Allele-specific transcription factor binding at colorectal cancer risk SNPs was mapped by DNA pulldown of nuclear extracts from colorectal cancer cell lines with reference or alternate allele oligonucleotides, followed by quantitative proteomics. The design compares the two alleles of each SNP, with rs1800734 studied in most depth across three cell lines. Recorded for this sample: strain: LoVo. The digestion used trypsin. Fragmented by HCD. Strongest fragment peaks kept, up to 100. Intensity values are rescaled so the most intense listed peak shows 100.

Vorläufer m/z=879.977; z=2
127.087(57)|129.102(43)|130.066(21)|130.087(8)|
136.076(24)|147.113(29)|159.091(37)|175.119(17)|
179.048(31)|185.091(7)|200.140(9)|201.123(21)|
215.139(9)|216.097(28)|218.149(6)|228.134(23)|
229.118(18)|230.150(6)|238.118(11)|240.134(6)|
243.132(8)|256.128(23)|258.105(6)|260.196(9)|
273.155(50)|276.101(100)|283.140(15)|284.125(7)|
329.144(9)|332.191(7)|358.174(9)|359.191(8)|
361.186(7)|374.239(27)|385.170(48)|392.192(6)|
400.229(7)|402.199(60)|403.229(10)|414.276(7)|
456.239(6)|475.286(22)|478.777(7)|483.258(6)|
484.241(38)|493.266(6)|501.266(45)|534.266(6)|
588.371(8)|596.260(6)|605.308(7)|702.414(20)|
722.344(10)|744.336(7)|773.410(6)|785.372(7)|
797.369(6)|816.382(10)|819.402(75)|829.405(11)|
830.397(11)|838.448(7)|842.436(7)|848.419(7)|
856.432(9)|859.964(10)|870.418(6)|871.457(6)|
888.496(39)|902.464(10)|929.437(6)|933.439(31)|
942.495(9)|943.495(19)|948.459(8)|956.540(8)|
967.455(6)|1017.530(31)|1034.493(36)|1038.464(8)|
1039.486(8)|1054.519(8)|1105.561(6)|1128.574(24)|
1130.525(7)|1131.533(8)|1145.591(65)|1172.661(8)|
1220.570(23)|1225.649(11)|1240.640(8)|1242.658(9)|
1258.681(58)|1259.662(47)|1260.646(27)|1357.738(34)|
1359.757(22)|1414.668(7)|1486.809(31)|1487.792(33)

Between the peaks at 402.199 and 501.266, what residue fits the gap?
Observed difference: 99.067. Matching residue: valine (V). Residue mass: 99.068.

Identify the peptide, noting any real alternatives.
[+43.0058]-TKEVIQEWNLTNIK (confidence 99%)

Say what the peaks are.
129.10 = y1-H2O, 130.09 = y1-NH3, 147.11 = y1, 159.09 = imm(W), 256.13 = b2-NH3, 260.20 = y2, 273.16 = b2, 374.24 = y3, 385.17 = b3-NH3, 402.20 = b3, 475.29 = y4, 483.26 = b4-H2O, 484.24 = b4-NH3, 501.27 = b4, 588.37 = y5, 702.41 = y6, 871.46 = b7, 888.50 = y7, 1017.53 = y8, 1128.57 = y9-NH3, 1145.59 = y9, 1258.68 = y10, 1357.74 = y11, 1486.81 = y12

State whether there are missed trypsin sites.
1 altogether: after K2.